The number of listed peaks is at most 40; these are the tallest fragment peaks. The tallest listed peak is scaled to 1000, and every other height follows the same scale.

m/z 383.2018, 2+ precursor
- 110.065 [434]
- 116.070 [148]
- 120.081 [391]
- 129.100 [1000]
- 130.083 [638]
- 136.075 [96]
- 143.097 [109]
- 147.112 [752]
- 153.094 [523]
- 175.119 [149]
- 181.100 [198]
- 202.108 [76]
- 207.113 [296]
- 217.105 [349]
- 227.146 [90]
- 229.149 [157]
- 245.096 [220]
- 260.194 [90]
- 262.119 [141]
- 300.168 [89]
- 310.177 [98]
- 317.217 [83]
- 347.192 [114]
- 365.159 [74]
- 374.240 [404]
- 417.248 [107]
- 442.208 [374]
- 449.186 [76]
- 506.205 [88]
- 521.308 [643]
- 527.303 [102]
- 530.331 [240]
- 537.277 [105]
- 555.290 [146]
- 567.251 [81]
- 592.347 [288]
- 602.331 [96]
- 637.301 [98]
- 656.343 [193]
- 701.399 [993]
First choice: (+26)-M(ox)AFGGLK
Confidence in the match: strong, 90%
PTMs: an acetaldehyde adduct on the N-terminus and oxidation on M1; Theoretical neutral mass: 764.3891 Da; Share of listed intensity explained: 39%
Assigned peaks: 147.112 = y1 | 521.308 = y5 | 374.240 = y4 | 120.081 = F immonium | 442.208 = b5-CH4SO | 217.105 = a2 | 592.347 = y6 | 245.096 = b2 | 555.290 = b6-CH4SO | 262.119 = internal FGG | 260.194 = y2 | 506.205 = b5 | 317.217 = y3 | 449.186 = b4

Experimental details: Cleavage enzyme: trypsin.